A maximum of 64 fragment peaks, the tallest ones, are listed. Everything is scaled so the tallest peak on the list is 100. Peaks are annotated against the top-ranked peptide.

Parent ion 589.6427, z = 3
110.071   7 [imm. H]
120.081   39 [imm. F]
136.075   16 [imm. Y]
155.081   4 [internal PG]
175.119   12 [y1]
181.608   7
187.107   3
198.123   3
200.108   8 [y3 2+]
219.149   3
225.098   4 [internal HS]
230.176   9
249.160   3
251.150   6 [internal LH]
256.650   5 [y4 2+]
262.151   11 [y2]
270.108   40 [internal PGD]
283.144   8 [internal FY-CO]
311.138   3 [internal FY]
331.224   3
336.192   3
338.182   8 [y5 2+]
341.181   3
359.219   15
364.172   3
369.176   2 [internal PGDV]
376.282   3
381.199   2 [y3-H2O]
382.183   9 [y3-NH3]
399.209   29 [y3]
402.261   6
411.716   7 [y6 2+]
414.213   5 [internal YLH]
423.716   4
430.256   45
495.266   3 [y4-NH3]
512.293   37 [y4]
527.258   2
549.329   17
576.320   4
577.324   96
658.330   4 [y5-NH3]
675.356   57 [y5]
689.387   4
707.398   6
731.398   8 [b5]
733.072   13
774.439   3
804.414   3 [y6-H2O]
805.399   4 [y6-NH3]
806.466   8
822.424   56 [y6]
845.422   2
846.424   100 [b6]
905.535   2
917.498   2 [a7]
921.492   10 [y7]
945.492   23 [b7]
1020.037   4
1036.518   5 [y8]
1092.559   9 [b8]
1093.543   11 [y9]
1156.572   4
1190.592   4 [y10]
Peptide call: [+229.1629]-EAFPGDVFYLHSR
Estimated confidence: 99%
Calculated mass: 1765.8991 Da | Precursor mass error: +4.1 ppm | Bonds covered: 10 of 12 | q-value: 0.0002 | Protein: ATP synthase subunit alpha (atpA, P0ABB2) | Residues: 284-296 | Observed mass: 1765.906 Da | Order taken from the database: E1-F3

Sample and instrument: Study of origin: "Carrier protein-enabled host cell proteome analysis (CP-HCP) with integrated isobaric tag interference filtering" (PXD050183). Material from Escherichia coli was analysed. Conditions of this sample: strain: DH5-alpha; material: cell lysate digest; medium: LB broth. The peptides come from proteins digested with trypsin. The instrument was Orbitrap Fusion, and the fragmentation method was HCD.